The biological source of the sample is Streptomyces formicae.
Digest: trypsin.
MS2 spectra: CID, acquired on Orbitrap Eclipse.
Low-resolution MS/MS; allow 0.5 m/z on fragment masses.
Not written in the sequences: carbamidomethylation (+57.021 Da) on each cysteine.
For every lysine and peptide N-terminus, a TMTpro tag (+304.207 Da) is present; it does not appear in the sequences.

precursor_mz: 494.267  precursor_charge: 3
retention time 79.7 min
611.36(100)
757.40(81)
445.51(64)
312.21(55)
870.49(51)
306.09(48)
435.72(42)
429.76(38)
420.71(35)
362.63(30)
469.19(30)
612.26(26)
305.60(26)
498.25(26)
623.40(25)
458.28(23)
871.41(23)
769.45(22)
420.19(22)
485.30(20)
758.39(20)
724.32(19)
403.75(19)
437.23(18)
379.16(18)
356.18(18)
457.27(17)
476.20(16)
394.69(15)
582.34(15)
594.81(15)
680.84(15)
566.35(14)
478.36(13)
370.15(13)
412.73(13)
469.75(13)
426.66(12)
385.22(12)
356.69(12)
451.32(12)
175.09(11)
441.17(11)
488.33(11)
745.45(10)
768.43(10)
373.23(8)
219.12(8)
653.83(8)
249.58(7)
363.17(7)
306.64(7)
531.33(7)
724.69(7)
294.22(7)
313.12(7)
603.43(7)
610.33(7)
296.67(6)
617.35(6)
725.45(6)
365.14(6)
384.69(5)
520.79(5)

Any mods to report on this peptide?
Affirmative: oxidation to kynurenine on W2.

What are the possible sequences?
DW(+3.99)FLLGEHR, probable

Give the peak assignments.
175.09 [y1]; 312.21 [y2]; 441.17 [y3]; 498.25 [y4]; 249.58 [y4²⁺]; 611.36 [y5]; 306.09 [y5²⁺]; 362.63 [y6²⁺]; 531.33 [y8²⁺]; 420.19 [b1]; 610.33 [b2]; 757.40 [b3]; 870.49 [b4]; 435.72 [b4²⁺]; 520.79 [b6²⁺]; 653.83 [b8²⁺]; 294.22 [y2-H2O]; 582.34 [a2]; 488.33 [p-H2O³⁺]; 612.26 [y5+i]; 758.39 [b3+i]

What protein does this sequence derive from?
non-specific serine/threonine protein kinase (KY5_2389c, A0A291Q7F2), residues 305 to 313.

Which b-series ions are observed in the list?
b1, b2, b3, b4, b6 and b8.

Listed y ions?
y1, y2, y3, y4, y5, y6 and y8.

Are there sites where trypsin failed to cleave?
Zero.